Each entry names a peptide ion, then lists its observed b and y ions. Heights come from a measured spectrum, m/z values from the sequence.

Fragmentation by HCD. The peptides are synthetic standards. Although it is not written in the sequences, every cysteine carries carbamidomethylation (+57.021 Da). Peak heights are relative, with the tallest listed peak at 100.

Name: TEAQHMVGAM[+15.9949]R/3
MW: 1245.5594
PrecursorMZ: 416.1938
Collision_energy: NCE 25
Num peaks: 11
175.119 4 y1
231.098 33 b2
284.130 5 b5++
409.194 47 y7++
450.213 32 y4
508.742 100 y9++
549.281 20 y5
567.252 13 b5
573.263 35 y10++
680.322 20 y6
817.381 15 y7

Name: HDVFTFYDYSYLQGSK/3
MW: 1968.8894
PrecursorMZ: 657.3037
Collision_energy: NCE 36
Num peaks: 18
147.113 19 y1
234.145 13 y2
253.093 84 b2
291.166 65 y3
348.190 2 y6++
352.162 72 b3
419.225 56 y4
499.230 52 b4
532.309 69 y5
600.278 58 b5
695.372 67 y6
747.346 63 b6
782.404 100 y7
910.409 11 b7
945.468 50 y8
1025.436 47 b8
1060.495 33 y9
1223.558 8 y10

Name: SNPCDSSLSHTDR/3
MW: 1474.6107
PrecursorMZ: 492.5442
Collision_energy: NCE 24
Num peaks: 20
175.119 2 y1
202.082 19 b2
264.630 1 y4++
290.146 1 y2
299.135 1 b3
308.146 1 y5++
364.688 1 y6++
391.194 2 y3
408.204 1 y7++
451.720 2 y8++
509.233 5 y9++
528.253 2 y4
589.249 8 y10++
615.284 3 y5
637.775 100 y11++
728.369 1 y6
815.401 1 y7
902.433 1 y8
1017.460 3 y9
1177.490 1 y10

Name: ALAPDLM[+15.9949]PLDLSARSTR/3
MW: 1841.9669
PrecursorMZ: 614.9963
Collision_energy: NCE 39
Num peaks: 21
175.119 10 y1
185.128 53 b2
256.166 4 b3
276.167 2 y2
339.188 1 y6++
363.199 5 y3
395.730 50 y7++
453.244 5 y8++
509.786 4 y9++
558.312 100 y10++
590.337 1 y5
631.830 10 y11++
677.369 2 y6
688.372 11 y12++
745.885 11 y13++
790.453 12 y7
794.412 7 y14++
829.930 2 y15++
905.480 2 y8
1018.564 1 y9
1115.617 7 y10

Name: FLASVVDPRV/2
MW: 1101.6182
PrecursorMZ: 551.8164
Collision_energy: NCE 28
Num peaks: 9
261.160 57 b2
332.197 22 b3
371.240 100 y3
419.229 5 b4
486.267 6 y4
585.336 16 y5
684.404 11 y6
771.436 24 y7
842.473 69 y8

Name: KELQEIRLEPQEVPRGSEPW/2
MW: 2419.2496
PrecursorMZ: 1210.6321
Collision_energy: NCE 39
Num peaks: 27
205.097 20 y1
258.145 6 b2
302.150 100 y2
628.330 11 b5
682.880 10 b11++
731.347 3 y6
741.414 17 b6
747.402 18 b12++
796.936 7 b13++
828.400 45 y7
840.429 5 y14++
896.971 41 y15++
923.513 22 b15++
927.468 37 y8
952.023 3 b16++
995.539 11 b17++
1010.599 5 b8
1056.511 8 y9
1060.061 53 b18++
1082.063 40 y18++
1108.587 11 b19++
1139.642 49 b9
1184.569 4 y10
1281.622 53 y11
1410.665 6 y12
1493.796 13 b12
1523.749 6 y13